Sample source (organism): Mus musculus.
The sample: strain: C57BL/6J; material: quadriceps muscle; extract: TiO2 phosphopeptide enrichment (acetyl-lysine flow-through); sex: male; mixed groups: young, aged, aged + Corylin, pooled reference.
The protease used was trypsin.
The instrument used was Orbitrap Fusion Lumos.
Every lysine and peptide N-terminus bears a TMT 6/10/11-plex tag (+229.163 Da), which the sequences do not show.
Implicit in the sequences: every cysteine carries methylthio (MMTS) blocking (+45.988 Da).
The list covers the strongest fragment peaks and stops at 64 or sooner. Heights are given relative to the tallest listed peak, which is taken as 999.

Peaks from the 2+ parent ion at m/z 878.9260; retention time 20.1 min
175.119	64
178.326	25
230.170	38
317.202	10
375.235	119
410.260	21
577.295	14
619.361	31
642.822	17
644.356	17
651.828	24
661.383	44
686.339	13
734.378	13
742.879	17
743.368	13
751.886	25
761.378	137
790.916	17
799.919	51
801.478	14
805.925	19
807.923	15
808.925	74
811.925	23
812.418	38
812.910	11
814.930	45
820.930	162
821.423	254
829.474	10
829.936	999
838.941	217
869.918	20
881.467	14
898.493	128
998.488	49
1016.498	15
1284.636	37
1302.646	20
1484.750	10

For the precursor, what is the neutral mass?
1755.837 Da [(m/z − 1.00728) × 2].

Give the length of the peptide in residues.
Residue count: 14.

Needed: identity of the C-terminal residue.
Residue: arginine (R).

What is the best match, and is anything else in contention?
SSTRPAS[Phospho]PSSDSLR
Certainty: 0.99

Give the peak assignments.
175.119 -> y1, 230.170 -> whole tag, 317.202 -> b1, 375.235 -> y3, 577.295 -> y5, 642.822 -> b11-H3PO4^2, 644.356 -> b4-NH3, 661.383 -> b4, 686.339 -> b12-H3PO4^2, 742.879 -> b13-H3PO4^2, 743.368 -> y7-H2O, 761.378 -> y7, 801.478 -> a6, 829.474 -> b6, 829.936 -> precursor-H3PO4^2, 869.918 -> precursor-H2O^2, 898.493 -> b7-H3PO4, 998.488 -> y10-H3PO4, 1284.636 -> b11-H3PO4, 1484.750 -> b13-H3PO4